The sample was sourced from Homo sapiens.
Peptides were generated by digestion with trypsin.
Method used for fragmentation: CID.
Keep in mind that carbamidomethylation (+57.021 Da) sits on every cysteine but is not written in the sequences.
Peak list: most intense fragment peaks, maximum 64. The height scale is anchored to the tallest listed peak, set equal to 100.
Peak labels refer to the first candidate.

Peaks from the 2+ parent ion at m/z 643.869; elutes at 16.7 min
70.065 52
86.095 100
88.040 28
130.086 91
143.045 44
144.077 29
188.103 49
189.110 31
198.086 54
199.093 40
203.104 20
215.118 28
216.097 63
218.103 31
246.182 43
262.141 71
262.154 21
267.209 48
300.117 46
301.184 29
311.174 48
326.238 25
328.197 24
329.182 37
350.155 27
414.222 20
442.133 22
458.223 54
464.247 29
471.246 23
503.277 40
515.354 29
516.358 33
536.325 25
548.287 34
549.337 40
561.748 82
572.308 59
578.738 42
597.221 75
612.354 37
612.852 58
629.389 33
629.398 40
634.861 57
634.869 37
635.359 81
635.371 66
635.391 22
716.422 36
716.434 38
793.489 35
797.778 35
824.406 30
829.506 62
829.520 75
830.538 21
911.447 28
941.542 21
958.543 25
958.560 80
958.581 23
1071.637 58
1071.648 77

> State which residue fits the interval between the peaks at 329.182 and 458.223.
The peaks are 129.041 apart, matching glutamate (E) with residue mass 129.043.

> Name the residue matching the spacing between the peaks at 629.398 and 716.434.
The gap equals 87.036 and corresponds to serine (S), which has a residue mass of 87.032.

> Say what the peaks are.
y2 +VK = 246.182 | y5 +GVI = 515.354 | y6 +N = 629.398 | y7 +S = 716.434 | y8 +L = 829.520 | y9 +E = 958.560 | y10 +L = 1071.637 | y10(2+) = 536.325 | b2 +NT = 216.097 | b3 +L = 329.182 | b4 +E = 458.223 | y1-17 = 130.086 | y9-17 = 941.542 | b2-18 = 198.086 | b3-18 = 311.174 | b9-17 = 911.447 | a2 = 188.103 | a3 = 301.184 | prec-18(2+) = 634.861 | prec-17(2+) = 635.359 | imm. L/I = 86.095

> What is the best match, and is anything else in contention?
NTLELSNGVIVK (prob. 0.99)

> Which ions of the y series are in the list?
y2, y5, y6, y7, y8, y9 and y10.

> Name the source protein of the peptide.
Apolipoprotein B-100 (APOB, P04114), residues 2865 to 2876.